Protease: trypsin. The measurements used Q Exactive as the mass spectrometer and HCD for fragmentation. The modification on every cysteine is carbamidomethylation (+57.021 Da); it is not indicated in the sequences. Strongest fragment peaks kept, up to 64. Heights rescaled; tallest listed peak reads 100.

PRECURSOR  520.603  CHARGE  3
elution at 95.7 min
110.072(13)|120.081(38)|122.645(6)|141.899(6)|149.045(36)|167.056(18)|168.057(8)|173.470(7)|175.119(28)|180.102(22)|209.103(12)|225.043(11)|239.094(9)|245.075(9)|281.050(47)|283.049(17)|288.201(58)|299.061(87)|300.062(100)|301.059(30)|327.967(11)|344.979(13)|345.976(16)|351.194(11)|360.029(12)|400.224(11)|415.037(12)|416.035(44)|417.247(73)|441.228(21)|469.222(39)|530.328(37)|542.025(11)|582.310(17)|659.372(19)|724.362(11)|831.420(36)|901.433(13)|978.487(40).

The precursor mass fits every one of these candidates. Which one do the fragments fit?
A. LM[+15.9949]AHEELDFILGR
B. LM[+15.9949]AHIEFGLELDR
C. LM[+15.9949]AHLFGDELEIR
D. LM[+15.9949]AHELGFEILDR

Candidate C: LM[+15.9949]AHLFGDELEIR.

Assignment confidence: 0.99
Identified fragments:
imm. H 110.072
imm. F 120.081
y1 175.119
AH internal 209.103
DE internal 245.075
y2 288.201
y3 417.247
a4 441.228
b4 469.222
y4 530.328
b5 582.310
y5 659.372
y7 831.420
y8 978.487